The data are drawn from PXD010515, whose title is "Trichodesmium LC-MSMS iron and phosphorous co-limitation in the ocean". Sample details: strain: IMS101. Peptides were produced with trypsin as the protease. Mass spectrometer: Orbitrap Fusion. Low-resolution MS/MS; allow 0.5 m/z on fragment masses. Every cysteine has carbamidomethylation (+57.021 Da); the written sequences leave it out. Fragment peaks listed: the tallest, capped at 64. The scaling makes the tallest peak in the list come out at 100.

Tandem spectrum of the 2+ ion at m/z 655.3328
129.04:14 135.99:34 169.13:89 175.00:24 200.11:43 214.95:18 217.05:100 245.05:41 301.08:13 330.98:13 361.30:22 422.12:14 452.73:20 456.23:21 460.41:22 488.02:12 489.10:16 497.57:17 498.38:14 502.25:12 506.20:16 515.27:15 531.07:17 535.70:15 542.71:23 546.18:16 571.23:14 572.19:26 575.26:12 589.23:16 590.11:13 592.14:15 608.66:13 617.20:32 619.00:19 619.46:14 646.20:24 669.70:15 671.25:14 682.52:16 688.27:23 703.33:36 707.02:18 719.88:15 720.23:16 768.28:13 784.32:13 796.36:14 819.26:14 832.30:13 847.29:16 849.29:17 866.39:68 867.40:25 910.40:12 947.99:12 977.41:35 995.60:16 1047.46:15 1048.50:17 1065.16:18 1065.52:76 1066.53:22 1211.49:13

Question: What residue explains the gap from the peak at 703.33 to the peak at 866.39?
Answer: The gap comes to 163.06. The residue that fits is tyrosine (Y), residue mass 163.06.

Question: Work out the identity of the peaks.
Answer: 217.05 [a2]; 1065.52 [y9]; 866.39 [y7]; 245.05 [b2]; 703.33 [y6]; 977.41 [y8-NH3]; 135.99 [Imm-Y]; 867.40 [y7 13C]; 646.20 [precursor-H2O++]; 361.30 [y3]; 1066.53 [y9 13C]; 1048.50 [y9-NH3]; 589.23 [y5 or b5-H2O]; 1047.46 [y9-H2O]; 129.04 [y1-H2O]

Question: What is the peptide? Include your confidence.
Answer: IMAQYNNNLTK
Match confidence: 99%

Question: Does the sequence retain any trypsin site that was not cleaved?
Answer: It has none.